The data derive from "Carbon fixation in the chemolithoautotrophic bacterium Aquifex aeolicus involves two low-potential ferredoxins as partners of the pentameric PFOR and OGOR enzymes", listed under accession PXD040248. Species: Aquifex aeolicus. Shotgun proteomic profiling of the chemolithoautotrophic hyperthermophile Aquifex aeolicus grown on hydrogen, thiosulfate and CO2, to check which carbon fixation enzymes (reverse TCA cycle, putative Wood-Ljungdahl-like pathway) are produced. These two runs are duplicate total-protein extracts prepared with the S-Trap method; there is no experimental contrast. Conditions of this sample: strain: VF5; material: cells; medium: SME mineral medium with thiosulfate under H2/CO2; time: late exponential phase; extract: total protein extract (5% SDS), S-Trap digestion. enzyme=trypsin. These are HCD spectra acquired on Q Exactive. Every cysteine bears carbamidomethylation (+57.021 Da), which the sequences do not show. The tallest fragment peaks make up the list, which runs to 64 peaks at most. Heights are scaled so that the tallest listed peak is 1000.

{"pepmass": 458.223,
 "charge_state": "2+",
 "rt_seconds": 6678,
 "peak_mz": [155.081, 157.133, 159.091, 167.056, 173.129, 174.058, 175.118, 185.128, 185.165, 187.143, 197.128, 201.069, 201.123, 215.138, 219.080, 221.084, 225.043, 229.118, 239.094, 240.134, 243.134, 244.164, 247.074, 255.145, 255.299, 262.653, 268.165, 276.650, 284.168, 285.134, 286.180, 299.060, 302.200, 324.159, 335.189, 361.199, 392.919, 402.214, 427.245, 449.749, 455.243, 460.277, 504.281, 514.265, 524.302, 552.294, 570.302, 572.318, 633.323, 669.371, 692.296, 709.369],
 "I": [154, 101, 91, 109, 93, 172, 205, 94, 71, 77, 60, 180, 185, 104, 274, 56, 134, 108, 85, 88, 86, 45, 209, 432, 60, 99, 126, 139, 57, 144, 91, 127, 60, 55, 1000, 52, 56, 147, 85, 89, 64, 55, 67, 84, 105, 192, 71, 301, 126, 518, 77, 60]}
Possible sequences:
- MDPGIFHV [0.90]
Cleavages seen: 4 of 7
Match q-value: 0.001
From protein: Outer membrane protein c (oprC, O66812)
Fragment matches: 219.080 = a2 | 247.074 = b2 | 255.145 = y2 | 268.165 = int PGI | 335.189 = y6²⁺ | 402.214 = y3 | 455.243 = int GIFH | 552.294 = int PGIFH | 572.318 = y5 | 669.371 = y6